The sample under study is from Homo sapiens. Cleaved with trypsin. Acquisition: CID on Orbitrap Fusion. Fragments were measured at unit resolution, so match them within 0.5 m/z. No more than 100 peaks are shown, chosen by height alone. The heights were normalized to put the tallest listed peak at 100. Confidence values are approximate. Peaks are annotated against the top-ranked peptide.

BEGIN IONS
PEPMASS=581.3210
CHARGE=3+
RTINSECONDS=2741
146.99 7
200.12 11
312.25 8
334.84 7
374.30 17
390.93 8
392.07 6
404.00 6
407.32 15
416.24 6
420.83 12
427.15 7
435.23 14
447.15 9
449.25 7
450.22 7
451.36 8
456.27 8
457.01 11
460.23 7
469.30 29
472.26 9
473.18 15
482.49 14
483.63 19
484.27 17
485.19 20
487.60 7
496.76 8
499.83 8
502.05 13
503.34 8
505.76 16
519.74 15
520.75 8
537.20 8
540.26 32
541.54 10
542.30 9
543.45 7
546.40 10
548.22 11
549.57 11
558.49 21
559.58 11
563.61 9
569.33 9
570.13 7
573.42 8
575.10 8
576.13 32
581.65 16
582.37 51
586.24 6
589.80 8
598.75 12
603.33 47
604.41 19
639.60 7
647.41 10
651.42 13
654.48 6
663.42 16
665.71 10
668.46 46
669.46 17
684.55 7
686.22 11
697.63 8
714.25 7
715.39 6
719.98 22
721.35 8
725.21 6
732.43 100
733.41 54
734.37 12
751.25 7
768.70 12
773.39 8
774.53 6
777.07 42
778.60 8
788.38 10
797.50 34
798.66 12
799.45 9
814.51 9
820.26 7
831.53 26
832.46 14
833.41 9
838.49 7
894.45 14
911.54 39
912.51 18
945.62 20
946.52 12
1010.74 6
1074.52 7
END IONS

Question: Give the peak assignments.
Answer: 334.84 = b6²⁺, 374.30 = y3, 416.24 = y7²⁺, 451.36 = b4-H2O, 456.27 = b8²⁺, 469.30 = b4, 505.76 = b9²⁺, 540.26 = b5, 603.33 = y5, 604.41 = y5 isotope, 651.42 = b6-NH3, 668.46 = b6, 669.46 = b6 isotope, 732.43 = y6, 733.41 = y6 isotope, 797.50 = b7, 814.51 = y7-NH3, 831.53 = y7, 832.46 = y7 isotope, 911.54 = b8, 912.51 = b8 isotope, 945.62 = y8, 946.52 = y8 isotope, 1010.74 = b9, 1074.52 = y9

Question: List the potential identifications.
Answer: KNLLAQENVETQNLK, 99%

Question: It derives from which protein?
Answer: Afadin- and alpha-actinin-binding protein (SSX2IP, Q9Y2D8), residues 112 to 126.

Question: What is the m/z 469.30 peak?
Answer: At m/z 469.30: b4, corresponding to the first 4 residues (KNLL), charge 1+.

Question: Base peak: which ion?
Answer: What appears at m/z 732.43 is y6, namely the last 6 residues (ETQNLK), charge 1+.

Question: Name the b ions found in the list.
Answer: b4, b5, b6, b7, b8 and b9.